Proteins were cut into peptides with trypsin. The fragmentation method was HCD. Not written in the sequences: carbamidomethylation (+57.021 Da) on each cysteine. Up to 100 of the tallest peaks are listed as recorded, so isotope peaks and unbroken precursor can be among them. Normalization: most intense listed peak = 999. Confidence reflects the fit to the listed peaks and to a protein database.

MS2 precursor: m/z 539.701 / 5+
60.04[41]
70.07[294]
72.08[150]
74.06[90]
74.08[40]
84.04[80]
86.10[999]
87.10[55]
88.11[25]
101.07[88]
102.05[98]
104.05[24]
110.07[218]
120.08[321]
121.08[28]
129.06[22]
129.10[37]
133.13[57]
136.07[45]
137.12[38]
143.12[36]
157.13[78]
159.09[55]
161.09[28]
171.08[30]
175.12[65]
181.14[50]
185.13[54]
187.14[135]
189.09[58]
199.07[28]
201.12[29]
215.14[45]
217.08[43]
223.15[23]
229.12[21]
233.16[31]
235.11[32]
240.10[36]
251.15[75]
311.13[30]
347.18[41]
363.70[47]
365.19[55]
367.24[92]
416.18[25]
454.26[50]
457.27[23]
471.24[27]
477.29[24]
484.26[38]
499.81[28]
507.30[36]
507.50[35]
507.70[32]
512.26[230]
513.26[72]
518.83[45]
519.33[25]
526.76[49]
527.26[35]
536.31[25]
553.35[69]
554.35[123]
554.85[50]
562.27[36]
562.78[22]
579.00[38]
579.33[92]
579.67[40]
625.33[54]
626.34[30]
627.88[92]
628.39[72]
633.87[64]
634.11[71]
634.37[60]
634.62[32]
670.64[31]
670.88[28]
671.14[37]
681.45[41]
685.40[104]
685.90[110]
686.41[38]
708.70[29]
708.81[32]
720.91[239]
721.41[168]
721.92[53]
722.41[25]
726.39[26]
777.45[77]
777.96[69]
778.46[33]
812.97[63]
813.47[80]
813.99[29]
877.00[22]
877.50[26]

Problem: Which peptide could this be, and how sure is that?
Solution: HLNFLTSEQALADFAELIKHLKR, secure

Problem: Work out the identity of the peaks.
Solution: 60.04 (imm(S)) | 74.06 (imm(T)) | 84.04 (imm(E-H2O)) | 86.10 (imm(L/I)) | 87.10 (imm(L/I) isotope) | 101.07 (imm(Q)) | 102.05 (imm(E)) | 110.07 (imm(H)) | 120.08 (imm(F)) | 121.08 (imm(F) isotope) | 157.13 (internal AL-CO) | 161.09 (internal TS-CO) | 171.08 (internal TS-H2O) | 175.12 (y1) | 185.13 (internal AL) | 187.14 (internal LT-CO) | 189.09 (internal TS) | 199.07 (internal SE-H2O) | 215.14 (internal LT) | 217.08 (internal SE) | 223.15 (a2) | 251.15 (b2) | 347.18 (b3-H2O) | 363.70 (b6(2+)) | 365.19 (b3) | 416.18 (internal SEQA) | 457.27 (y11(3+)) | 484.26 (a4) | 512.26 (b4) | 513.26 (b4 isotope) | 518.83 (y8(2+)) | 519.33 (y8(2+) isotope) | 526.76 (b9-H2O(2+)) | 527.26 (b9-H2O(2+) isotope) | 553.35 (y4) | 554.35 (y9(2+)) | 554.85 (y9(2+) isotope) | 627.88 (y10(2+)) | 628.39 (y10(2+) isotope) | 681.45 (y5) | 685.40 (y11(2+)) | 685.90 (y11(2+) isotope) | 686.41 (y11(2+) 2nd isotope) | 720.91 (y12(2+)) | 721.41 (y12(2+) isotope) | 721.92 (y12(2+) 2nd isotope) | 722.41 (y12(2+) 3rd isotope) | 726.39 (b6) | 777.45 (y13(2+)) | 777.96 (y13(2+) isotope) | 778.46 (y13(2+) 2nd isotope) | 812.97 (y14(2+)) | 813.47 (y14(2+) isotope) | 877.00 (y15(2+)) | 877.50 (y15(2+) isotope)